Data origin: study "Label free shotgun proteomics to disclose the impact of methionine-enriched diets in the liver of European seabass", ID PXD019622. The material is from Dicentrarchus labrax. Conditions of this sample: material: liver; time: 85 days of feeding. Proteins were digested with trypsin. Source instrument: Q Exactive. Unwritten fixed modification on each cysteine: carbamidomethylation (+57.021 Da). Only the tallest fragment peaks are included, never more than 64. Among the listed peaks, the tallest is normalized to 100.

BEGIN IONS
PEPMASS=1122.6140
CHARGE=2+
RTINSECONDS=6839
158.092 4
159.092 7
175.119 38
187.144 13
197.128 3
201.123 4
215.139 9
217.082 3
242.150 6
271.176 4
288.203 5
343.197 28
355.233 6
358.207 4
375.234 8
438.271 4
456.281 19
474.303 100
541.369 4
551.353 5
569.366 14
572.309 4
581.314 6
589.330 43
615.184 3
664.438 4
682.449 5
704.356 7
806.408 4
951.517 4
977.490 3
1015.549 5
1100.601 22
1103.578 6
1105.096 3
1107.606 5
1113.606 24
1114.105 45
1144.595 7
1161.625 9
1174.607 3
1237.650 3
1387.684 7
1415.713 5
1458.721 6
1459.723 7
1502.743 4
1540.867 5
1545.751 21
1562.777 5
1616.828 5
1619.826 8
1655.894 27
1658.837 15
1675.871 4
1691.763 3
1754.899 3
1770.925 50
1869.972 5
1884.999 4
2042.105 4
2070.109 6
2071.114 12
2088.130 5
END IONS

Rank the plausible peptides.
TLQLLLSANESTLRDDVSLR
Chance of being right: 99%

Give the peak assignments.
175.119 y1 | 288.203 y2 | 375.234 y3 | 474.303 y4 | 589.330 y5 | 704.356 y6 | 1161.625 y10 | 581.314 y10++ | 1562.777 y14 | 1675.871 y15 | 951.517 y17++ | 1015.549 y18++ | 215.139 b2 | 343.197 b3 | 456.281 b4 | 569.366 b5 | 682.449 b6 | 1540.867 b14 | 1655.894 b15 | 1770.925 b16 | 2070.109 b19 | 158.092 y1-NH3 | 271.176 y2-NH3 | 358.207 y3-NH3 | 572.309 y5-NH3 | 1144.595 y10-NH3 | 1387.684 y12-NH3 | 1458.721 y13-NH3 | 1545.751 y14-NH3 | 1658.837 y15-NH3 | 1884.999 y17-NH3 | 197.128 b2-H2O | 438.271 b4-H2O | 551.353 b5-H2O | 664.438 b6-H2O | 187.144 a2 | 541.369 a5 | 2042.105 a19 | 1113.606 p-H2O++ | 1114.105 p-NH3++ | 201.123 internal LS | 217.082 internal ES | 242.150 internal LQ | 355.233 internal LQL | 1459.723 y13-NH3 iso1 | 2071.114 b19 iso1

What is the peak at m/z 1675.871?
The peak at m/z 1675.871 is assigned to y15, which represents the last 15 residues (LSANESTLRDDVSLR), charge 1+.